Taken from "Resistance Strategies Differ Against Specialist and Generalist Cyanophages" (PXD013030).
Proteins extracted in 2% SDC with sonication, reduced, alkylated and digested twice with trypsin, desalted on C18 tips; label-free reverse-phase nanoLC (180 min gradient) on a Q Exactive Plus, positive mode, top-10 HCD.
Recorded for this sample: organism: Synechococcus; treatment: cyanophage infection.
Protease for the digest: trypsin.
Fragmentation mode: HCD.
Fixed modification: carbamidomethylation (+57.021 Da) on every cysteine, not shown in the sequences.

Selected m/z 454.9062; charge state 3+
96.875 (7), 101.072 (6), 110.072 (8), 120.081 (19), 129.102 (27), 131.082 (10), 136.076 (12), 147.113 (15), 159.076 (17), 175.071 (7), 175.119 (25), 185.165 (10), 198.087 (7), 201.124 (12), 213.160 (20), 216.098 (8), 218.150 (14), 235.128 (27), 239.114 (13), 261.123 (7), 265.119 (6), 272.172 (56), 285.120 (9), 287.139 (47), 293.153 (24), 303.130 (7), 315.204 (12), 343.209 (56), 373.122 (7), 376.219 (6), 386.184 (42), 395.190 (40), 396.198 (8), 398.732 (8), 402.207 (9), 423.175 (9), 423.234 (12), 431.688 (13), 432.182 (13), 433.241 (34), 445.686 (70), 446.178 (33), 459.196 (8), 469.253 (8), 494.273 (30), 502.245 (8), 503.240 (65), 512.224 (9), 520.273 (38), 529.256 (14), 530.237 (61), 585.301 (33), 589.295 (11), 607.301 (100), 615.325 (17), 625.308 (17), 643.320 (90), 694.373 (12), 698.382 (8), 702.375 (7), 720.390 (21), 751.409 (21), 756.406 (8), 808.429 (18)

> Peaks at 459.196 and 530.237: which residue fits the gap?
The distance between the peaks is 71.041, which fits the residue mass of alanine (A), 71.037.

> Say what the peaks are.
110.072	imm(H)
129.102	y1-H2O
136.076	imm(Y)
147.113	y1
198.087	int(GGT-H2O)
201.124	y2-NH3
216.098	int(GGT)
218.150	y2
239.114	b2
303.130	int(SGGT)
376.219	y4
433.241	y5
459.196	b4
502.245	a5
512.224	b5-H2O
520.273	y6
530.237	b5
589.295	y7-H2O
607.301	y7
615.325	a6
625.308	b6-H2O
643.320	b6
702.375	y8-H2O
720.390	y8
756.406	b7

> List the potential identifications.
THGYALLSSGGTAK 99%

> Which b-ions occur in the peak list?
b2, b4, b5, b6 and b7.

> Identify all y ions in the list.
y1, y2, y4, y5, y6, y7 and y8.

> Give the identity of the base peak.
The m/z 607.301 peak is y7, meaning the last 7 residues (SSGGTAK), charge 1+.